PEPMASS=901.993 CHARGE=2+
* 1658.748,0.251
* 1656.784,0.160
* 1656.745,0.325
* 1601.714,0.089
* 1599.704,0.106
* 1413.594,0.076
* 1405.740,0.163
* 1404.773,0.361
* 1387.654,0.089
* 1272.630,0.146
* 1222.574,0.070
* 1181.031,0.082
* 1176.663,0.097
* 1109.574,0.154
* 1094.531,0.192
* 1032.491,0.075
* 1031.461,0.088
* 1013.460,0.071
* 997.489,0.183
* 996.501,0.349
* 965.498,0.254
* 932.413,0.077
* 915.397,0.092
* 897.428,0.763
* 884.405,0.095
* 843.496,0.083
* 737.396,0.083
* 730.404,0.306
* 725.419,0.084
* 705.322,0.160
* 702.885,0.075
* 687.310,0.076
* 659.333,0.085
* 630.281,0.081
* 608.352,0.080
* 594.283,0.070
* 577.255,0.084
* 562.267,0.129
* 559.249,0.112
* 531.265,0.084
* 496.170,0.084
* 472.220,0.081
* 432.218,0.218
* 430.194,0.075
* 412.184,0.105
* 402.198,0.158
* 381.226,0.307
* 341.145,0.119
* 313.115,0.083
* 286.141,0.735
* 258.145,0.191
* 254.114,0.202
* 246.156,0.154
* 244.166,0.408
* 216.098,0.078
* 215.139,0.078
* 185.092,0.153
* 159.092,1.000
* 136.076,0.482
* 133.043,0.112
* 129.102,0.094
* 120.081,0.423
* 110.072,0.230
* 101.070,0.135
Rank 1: ADVLPMGYLITGPIGTGK
ID confidence: 90%
Next best: none
Modified residues: none | Molecular formula: C82H135N19O24S | Calculated mass: 1801.9648 Da | Cleavages seen: 5 of 17 | Neutral mass: 1801.971 Da | Order taken from the database: A1-V3, P5-M6, G7-L9, T11-K18
Assigned peaks: 129.102: y1-H2O | 136.076: imm Y | 258.145: a3 | 286.141: b3 | 702.885: y14++ | 730.404: y8 | 843.496: y9 | 1176.663: y12 | 1404.773: y14

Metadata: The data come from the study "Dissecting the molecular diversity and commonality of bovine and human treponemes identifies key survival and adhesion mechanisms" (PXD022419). The sample: material: cell pellet. Proteins were proteolysed with trypsin. These spectra were measured on Q Exactive.